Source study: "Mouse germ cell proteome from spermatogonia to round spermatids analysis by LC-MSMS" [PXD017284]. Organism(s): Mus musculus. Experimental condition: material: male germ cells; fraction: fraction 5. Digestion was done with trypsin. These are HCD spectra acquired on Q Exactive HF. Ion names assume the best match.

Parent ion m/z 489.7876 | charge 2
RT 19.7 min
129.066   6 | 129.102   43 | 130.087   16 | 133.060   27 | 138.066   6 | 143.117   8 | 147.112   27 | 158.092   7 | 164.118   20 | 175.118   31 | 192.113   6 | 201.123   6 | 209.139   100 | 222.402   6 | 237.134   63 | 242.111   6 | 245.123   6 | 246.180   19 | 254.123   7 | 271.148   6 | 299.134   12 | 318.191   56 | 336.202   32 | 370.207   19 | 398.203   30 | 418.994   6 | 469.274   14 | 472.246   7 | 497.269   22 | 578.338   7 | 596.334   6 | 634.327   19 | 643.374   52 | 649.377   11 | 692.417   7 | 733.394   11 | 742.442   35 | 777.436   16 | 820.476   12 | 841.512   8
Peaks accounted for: y1-H2O = 129.10 | y1-NH3 = 130.09 | y1 = 147.11 | a2 = 209.14 | b2 = 237.13 | internal PGS = 242.11 | y2 = 246.18 | internal PGSG = 299.13 | b3-H2O = 318.19 | b3 = 336.20 | internal PGSGV = 398.20 | internal PGSGVV = 497.27 | b7 = 634.33 | y7 = 643.37 | b8 = 733.39 | y8 = 742.44 | y9 = 841.51
Likeliest peptide: HVVPGSGVVK [0.99]
Calculated monoisotopic mass: 977.5658 Da
Precursor error: -5.3 ppm
Bonds covered: 6 of 9
Measured neutral mass: 977.561 Da
Peptide ends: one end was not made by the enzyme